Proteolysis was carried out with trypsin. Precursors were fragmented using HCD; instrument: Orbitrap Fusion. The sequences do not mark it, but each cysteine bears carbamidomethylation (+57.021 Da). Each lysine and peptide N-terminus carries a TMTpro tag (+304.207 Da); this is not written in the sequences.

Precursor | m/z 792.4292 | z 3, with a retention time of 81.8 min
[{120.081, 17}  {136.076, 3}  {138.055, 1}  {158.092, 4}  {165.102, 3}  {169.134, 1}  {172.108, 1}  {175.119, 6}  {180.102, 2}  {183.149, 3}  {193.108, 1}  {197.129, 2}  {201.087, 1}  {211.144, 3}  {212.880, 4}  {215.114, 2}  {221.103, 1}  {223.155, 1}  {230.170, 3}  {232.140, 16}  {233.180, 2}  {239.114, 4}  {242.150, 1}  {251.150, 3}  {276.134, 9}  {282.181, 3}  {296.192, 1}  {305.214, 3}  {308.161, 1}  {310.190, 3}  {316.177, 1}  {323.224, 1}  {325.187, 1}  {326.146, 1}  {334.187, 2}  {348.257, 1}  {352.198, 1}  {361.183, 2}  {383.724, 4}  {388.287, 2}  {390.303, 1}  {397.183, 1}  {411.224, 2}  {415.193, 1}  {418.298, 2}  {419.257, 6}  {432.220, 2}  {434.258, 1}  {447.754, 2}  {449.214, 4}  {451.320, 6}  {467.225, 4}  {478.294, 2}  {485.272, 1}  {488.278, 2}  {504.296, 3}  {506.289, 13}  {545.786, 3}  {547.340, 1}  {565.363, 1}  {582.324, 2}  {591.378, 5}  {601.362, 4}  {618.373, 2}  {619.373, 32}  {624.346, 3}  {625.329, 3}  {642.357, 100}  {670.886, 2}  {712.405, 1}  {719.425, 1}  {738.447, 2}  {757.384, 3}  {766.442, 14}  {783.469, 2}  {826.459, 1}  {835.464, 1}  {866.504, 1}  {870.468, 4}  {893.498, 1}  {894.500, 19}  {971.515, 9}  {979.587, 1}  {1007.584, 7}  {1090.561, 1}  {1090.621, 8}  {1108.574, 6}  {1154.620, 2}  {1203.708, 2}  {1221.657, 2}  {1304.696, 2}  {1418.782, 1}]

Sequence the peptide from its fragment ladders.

The precursor's neutral mass is 2374.266 Da, given m/z 792.4292 and charge 3+.

Starting from water plus a proton (19.018), the y series reads from the C-terminus:
y1 175.119: +156.101 = R
y2 232.140: +57.021 = G
y3 361.183: +129.043 = E
y4 432.220: +71.037 = A
y6 642.357: +210.137 = possibly L/I + P
y7 757.384: +115.027 = D
y8 870.468: +113.084 = L/I
y9 971.515: +101.047 = T
y10 1108.574: +137.059 = H
y11 1221.657: +113.083 = L/I
Last y ion to whole peptide (MH+): 1153.62 = a gap, not read here

For the b series, read from the N-terminus and start from a proton (1.007):
b1 419.257: +418.250 = N with the terminal +304.21
b2 506.289: +87.032 = S
b3 619.373: +113.084 = L/I
b4 766.442: +147.069 = F
b5 894.500: +128.058 = Q
b6 1007.584: +113.084 = L/I
b7 1154.620: +147.036 = M(+15.99)

Putting the steps together: NSLFQLM[Oxidation]LHTLD[gap 210.137]AEGR. This is not a full sequence. I and L are not distinguished.

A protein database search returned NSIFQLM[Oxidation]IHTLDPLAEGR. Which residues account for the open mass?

210.137 Da is PL, whose residues add up to 210.137.
Whole peptide: calculated 2374.264 Da, measured 2374.266.

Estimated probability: 0.99
Fragment annotation:
y1 175.119
y2 232.140
y3 361.183
y4 432.220
y6 642.357
y7 757.384
y8 870.468
y9 971.515
y10 1108.574
y11 1221.657
b1 419.257
b2 506.289
b3 619.373
b4 766.442
b5 894.500
b6 1007.584
b7 1154.620
y1-NH3 158.092
y2-NH3 215.114
y4-NH3 415.193
y6-H2O 624.346
y6-NH3 625.329
y10-H2O 1090.561
y10-H2O^2 545.786
y12-CH4SO 1304.696
b2-H2O 488.278
b3-H2O 601.362
b7-CH4SO 1090.621
b8-CH4SO 1203.708
a2 478.294
a3 591.378
a4 738.447
a5 866.504
a6 979.587
internal-PL-CO 183.149
internal-AE 201.087
internal-PL 211.144
internal-HT-H2O 221.103
internal-IH-CO 223.155
internal-HT 239.114
internal-QL 242.150
internal-IH 251.150
internal-FQ 276.134
internal-PLA 282.181
internal-IHT-H2O 334.187
internal-IHT 352.198
internal-PLAE 411.224
internal-HTLD 467.225
immonium F 120.081
cleaved tag 305.214